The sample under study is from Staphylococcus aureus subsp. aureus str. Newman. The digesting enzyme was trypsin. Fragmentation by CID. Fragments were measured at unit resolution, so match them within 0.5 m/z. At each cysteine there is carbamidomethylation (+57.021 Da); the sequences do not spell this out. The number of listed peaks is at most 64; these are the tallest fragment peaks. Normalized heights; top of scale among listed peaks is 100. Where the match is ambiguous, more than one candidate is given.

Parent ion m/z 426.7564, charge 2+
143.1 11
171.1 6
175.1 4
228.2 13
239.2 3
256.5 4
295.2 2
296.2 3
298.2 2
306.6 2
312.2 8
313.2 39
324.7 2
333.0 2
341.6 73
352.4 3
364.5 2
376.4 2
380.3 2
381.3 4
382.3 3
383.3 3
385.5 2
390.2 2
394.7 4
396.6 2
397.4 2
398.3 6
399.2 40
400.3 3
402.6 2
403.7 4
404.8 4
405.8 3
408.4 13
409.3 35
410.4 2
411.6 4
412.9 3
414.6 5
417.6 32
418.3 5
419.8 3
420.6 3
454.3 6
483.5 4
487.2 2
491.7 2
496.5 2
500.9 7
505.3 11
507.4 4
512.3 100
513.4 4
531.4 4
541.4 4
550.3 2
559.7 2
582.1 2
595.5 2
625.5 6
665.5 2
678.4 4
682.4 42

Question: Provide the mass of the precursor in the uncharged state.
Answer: 851.498 Da = 2 × (m/z − 1.00728).

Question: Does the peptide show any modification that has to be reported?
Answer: No.

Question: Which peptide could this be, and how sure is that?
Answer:
1. GLGIISHR | 0.99

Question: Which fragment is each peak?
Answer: a2 = 143.1, b2 = 171.1, y1 = 175.1, b3 = 228.2, y2 = 312.2, y5(2+) = 313.2, y6(2+) = 341.6, y3 = 399.2, y3 isotope = 400.3, parent-H2O(2+) = 417.6, b5 = 454.3, y4 = 512.3, b6 = 541.4, b7 = 678.4, y6 = 682.4

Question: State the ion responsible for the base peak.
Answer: The signal at m/z 512.3 is annotated y4: the last 4 residues (ISHR), charge 1+.

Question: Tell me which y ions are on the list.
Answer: y1, y2, y3, y4, y5 and y6.